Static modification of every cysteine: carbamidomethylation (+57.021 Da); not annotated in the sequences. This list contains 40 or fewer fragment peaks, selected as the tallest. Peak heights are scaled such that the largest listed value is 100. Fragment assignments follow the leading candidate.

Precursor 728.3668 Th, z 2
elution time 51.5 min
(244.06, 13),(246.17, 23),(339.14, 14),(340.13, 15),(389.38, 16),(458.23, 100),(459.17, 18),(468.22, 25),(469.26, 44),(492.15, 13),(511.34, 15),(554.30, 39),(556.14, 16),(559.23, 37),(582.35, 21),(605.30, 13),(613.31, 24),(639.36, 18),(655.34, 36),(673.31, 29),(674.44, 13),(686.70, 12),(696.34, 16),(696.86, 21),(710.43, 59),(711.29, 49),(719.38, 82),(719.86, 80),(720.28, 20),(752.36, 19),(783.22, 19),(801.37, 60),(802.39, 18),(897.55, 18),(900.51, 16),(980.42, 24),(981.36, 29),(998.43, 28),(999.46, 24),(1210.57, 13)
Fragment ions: 246.17 is y2, 458.23 is b4-H2O, 511.34 is y4, 605.30 is b5, 639.36 is y5, 719.38 is prec-H2O^2, 752.36 is y6, 980.42 is y8, 1210.57 is b10
Suggested sequence: VFNDEVLQQHAR
How sure: 99%
PTMs: none
Calculated mass: 1454.7266 Da
Explained intensity: 27%
Bonds covered: 6 of 11
Measured neutral mass: 1454.719 Da

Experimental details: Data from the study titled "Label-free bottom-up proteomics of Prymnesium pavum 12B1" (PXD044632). Taxonomy: Prymnesium parvum. The digestion used trypsin. Precursors were fragmented using CID; instrument: Orbitrap Fusion. Fragment masses are of low resolution, good to about 0.5 m/z.